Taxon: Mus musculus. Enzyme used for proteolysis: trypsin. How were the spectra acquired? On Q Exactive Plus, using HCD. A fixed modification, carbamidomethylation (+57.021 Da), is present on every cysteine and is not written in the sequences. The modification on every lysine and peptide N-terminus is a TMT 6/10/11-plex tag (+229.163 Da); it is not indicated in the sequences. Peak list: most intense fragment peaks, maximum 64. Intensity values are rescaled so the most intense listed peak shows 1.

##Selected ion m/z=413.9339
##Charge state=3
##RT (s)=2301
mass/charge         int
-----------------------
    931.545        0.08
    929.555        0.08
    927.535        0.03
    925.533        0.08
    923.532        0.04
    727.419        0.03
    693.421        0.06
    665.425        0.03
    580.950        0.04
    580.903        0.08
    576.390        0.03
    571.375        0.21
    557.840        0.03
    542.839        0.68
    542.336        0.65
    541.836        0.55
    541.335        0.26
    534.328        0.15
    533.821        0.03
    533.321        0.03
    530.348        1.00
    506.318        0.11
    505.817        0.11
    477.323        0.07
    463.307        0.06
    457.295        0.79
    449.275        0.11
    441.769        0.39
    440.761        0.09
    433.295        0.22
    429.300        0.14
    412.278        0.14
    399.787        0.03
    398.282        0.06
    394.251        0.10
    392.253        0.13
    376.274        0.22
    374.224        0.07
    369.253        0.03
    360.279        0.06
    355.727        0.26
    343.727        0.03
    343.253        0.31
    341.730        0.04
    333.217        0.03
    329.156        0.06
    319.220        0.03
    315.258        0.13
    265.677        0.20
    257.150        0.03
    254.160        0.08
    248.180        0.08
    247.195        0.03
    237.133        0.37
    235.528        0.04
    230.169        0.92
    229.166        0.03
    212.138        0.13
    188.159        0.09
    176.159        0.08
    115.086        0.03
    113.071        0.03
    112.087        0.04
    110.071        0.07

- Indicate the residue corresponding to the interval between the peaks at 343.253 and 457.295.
  Measured gap 114.042 versus residue mass 114.043: a match to asparagine (N).

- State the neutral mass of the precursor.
  It comes to 1238.780 Da, via (m/z − 1.00728) × 3.

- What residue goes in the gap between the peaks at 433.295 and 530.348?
  The gap equals 97.053 and corresponds to proline (P), which has a residue mass of 97.053.

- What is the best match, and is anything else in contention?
  * LNPRPGK (0.99)

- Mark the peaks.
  {"112.087": "imm(R-NH3)", "230.169": "whole tag", "265.677": "y(3)^2", "315.258": "a(1)", "343.253": "b(1)", "343.727": "y(4)^2", "355.727": "b(4)^2", "376.274": "y(1)", "392.253": "y(5)^2", "429.300": "a(2)", "433.295": "y(2)", "440.761": "y(6)-NH3^2", "449.275": "y(6)^2", "457.295": "b(2)", "530.348": "y(3)", "693.421": "b(4)-NH3"}

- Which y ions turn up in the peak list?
  y1, y2, y3, y4, y5 and y6.

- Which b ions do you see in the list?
  b1, b2 and b4.

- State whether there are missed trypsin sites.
  No, none.